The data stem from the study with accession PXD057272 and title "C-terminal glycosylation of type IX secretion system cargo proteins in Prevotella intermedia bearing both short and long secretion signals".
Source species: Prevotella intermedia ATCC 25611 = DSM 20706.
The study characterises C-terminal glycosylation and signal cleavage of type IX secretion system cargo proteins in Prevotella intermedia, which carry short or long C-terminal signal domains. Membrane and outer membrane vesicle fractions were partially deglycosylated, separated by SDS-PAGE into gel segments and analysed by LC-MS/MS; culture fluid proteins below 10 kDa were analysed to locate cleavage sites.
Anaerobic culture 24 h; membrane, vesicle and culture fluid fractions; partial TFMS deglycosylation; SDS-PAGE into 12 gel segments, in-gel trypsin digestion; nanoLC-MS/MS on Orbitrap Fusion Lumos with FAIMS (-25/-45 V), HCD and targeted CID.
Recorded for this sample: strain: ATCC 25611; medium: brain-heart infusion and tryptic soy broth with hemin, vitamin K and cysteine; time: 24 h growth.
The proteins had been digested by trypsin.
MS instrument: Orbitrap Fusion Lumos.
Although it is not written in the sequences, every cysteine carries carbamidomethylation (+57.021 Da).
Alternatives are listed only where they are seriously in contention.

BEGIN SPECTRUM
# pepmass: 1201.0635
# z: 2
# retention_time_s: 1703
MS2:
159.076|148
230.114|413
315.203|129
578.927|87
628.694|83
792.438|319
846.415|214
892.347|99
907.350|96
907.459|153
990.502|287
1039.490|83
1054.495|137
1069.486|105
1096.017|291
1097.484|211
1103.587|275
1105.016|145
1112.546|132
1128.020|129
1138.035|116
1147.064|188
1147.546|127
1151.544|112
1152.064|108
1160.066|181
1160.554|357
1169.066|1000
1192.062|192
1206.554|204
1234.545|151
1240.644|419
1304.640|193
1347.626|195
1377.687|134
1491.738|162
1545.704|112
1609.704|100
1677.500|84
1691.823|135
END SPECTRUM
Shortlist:
  TGAISTDAENHHLM[Oxidation]DNLRFDK (0.90)
Modifications: oxidation on M14
Molecular formula: C100H157N31O36S
Share of listed intensity explained: 63%
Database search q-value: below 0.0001
Marked peaks: 1169.066 parent-64^2+ | 1240.644 y10-64 | 230.114 b3 | 792.438 y6 | 990.502 y8-64 | 1103.587 y9-64 | 1097.484 b11 | 1206.554 a12 | 1347.626 b13 | 1304.640 y10 | 1192.062 parent-18^2+ | 1491.738 y12-64 | 907.459 y7 | 1234.545 b12 | 159.076 b2 | 1054.495 y8 | 1691.823 y14-64 | 1128.020 b20^2+ | 1069.486 a11 | 1609.704 b15